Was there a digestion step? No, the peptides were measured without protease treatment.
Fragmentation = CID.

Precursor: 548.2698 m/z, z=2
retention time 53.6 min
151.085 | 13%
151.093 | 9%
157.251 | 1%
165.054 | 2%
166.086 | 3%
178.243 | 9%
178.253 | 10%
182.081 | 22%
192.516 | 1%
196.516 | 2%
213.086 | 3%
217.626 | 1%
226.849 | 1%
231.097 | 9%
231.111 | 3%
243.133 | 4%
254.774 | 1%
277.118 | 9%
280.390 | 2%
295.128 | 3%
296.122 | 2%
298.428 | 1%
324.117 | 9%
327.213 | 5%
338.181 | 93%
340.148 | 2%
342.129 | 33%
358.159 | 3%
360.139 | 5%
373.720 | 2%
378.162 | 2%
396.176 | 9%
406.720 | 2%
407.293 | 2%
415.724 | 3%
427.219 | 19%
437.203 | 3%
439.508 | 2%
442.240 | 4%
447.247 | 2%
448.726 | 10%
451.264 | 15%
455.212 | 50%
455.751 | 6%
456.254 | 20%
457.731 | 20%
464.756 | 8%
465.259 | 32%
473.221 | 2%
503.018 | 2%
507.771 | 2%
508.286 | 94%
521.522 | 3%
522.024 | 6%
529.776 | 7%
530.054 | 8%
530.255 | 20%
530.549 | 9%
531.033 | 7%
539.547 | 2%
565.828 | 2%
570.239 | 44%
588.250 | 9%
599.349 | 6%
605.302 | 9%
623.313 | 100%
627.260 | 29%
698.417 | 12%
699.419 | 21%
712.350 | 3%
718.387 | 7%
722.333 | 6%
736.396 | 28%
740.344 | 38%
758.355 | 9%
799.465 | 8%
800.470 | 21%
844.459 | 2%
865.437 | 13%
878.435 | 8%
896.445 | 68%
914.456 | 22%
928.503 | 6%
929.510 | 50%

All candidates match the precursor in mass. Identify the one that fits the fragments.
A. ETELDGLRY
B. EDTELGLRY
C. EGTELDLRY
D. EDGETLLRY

A, i.e. ETELDGLRY.

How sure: 0.99
Peak assignments: y1 = 182.081, b2-H2O = 213.086, b2 = 231.097, int(EL) = 243.133, int(GLR) = 327.213, y2 = 338.181, int(ELD-H2O) = 340.148, b3-H2O = 342.129, int(ELD) = 358.159, b3 = 360.139, int(DGLR) = 442.240, b8-H2O²⁺ = 448.726, y3 = 451.264, b4-H2O = 455.212, b8²⁺ = 457.731, b4 = 473.221, y4 = 508.286, b5-H2O = 570.239, b5 = 588.250, y5-H2O = 605.302, y5 = 623.313, b6-H2O = 627.260, y6-H2O = 718.387, y6 = 736.396, b7-H2O = 740.344, b7 = 758.355, y7 = 865.437, b8-H2O = 896.445, b8 = 914.456
Probable co-eluting peptide: LTRVEVTEF, 2+, precursor 547.30. Ions: y1 = 166.086, y2 = 295.128, y3 = 396.176, b5 = 599.349, b6 = 698.417, b7 = 799.465, b8 = 928.503